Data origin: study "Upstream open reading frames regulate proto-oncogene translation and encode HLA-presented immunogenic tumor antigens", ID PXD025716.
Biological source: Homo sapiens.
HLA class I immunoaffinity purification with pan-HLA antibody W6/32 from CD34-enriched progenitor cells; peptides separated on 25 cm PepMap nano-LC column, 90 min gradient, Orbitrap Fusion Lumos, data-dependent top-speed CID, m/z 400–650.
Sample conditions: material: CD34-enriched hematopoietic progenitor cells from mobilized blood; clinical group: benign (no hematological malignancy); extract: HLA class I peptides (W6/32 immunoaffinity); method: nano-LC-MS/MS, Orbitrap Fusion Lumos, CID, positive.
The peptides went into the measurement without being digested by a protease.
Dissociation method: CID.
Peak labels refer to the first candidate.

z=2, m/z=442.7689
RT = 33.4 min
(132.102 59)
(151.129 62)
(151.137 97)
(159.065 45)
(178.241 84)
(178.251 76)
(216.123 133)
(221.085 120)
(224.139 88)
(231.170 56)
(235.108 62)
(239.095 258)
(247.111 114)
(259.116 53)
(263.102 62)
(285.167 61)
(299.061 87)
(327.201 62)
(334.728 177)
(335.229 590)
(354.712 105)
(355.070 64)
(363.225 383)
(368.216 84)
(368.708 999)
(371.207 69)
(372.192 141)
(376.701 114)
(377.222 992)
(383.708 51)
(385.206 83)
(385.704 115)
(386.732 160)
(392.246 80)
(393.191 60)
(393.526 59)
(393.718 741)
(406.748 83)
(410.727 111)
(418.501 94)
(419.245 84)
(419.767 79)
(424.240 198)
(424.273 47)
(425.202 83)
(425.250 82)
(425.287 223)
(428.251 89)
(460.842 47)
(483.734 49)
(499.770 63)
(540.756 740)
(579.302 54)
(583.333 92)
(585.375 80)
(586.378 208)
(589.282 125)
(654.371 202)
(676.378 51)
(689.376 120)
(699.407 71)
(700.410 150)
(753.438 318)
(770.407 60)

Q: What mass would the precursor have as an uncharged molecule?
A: 883.523 Da, from (m/z − 1.00728) × 2.

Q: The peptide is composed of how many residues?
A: 9 residues.

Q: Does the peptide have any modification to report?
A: No, there is none to report.

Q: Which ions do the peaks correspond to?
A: [(132.10, "y1"), (231.17, "y2"), (285.17, "b3"), (368.22, "b8-H2O++"), (368.71, "b8-NH3++"), (377.22, "b8++"), (583.33, "b6"), (654.37, "b7"), (753.44, "b8")]

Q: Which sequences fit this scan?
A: GARLGQAVL
How sure: strong, 95%

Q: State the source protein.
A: Exostosin-2 (EXT2, Q93063), residues 323 to 331.

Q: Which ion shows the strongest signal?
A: The peak at m/z 368.708 belongs to b8-NH3++, i.e. the first 8 residues (GARLGQAV), charge 2+ after loss of ammonia.

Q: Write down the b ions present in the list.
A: b3, b6, b7 and b8.

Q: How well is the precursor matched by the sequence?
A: Computed m/z 442.7693, giving -0.8 ppm error.